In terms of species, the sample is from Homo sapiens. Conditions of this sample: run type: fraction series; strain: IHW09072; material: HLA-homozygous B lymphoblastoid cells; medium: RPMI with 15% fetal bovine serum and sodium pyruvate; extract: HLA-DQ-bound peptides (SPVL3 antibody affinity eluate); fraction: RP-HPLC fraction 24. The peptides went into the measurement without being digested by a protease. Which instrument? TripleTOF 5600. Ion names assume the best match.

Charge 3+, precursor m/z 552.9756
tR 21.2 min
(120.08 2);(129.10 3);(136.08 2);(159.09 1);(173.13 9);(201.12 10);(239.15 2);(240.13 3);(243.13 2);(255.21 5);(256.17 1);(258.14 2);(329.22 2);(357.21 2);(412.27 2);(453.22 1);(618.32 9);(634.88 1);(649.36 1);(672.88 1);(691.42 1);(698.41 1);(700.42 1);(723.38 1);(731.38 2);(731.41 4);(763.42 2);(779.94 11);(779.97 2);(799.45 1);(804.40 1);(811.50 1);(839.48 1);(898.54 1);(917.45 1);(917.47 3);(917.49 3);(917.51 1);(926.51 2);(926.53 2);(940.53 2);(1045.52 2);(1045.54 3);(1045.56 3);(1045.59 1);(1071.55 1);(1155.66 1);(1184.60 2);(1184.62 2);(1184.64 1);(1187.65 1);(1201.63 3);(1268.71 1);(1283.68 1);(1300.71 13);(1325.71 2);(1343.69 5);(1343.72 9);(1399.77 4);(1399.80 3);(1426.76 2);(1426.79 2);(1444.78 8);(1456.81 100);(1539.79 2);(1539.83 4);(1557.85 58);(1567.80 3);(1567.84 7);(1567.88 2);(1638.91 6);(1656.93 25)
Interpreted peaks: y6 618.32; y7 731.41; y8 917.49; y9 1045.54; y10 1201.63; y11 1300.71; y12 1399.77; y13 1456.81; y14 1557.85; b2 201.12; b3 258.14; b4 357.21; b8 926.51; b14^2 763.42; y2-H2O 243.13; y10-NH3 1184.62; y11-NH3 1283.68; y14-H2O 1539.83; b3-H2O 240.13; a2 173.13; a4 329.22; a8 898.54; precursor 1656.93; internal VR 256.17; internal GVVR 412.27; imm(W) 159.09
Best hit: VTGVVRQWLSRGGEI
Assignment confidence: firm
Elemental formula: C73H121N23O21; Calculated mass: 1655.9107 Da; Share of listed intensity explained: 70%; Bond coverage: 10 of 14; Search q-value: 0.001; Observed mass: 1655.905 Da; Order not shown by the fragments: S10-E14